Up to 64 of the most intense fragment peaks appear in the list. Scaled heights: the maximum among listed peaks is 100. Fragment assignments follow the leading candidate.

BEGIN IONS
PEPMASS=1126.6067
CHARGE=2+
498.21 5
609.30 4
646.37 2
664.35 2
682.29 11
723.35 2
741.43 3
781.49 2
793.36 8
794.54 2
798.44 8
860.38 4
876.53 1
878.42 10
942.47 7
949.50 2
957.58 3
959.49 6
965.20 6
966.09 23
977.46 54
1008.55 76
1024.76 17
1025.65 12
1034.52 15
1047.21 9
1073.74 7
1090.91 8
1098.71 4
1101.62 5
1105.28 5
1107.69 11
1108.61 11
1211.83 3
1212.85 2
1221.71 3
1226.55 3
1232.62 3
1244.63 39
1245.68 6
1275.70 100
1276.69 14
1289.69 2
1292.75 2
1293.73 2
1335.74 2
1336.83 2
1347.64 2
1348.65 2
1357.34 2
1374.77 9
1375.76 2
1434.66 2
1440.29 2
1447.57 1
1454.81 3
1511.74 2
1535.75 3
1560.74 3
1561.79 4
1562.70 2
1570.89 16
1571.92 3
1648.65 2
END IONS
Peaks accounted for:
y13+	1275.70
y10+	1008.55
b10+	977.46
b13+	1244.63
y16+	1570.89
y21++	1034.52
y13+ isotope	1276.69
b7+	682.29
y11+	1107.69
b9+	878.42
y14+	1374.77
y8+	798.44
y19++	942.47
b10-H2O+	959.49
b13+ isotope	1245.68
b9-H2O+	860.38
b15+	1454.81
y7+	741.43
b13-H2O+	1226.55
y16+ isotope	1571.92
a10+	949.50
b7-H2O+	664.35
b16+	1511.74
y14+ isotope	1375.76
y7-H2O+	723.35
Ranking:
  [Delta:H(2)C(2)]-ASPSPTDPVVPAVPIGPPPAGFR (weak, 40%)

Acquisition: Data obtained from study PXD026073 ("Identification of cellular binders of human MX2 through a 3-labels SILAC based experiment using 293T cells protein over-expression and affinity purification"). Organism of origin: Homo sapiens. Experimental condition: strain: 293T; material: cell lysate; extract: streptavidin affinity purification. Cleavage enzyme: trypsin. Tandem mass spectra were obtained on LTQ Orbitrap Velos. Expect fragment mass errors of up to 0.5 m/z.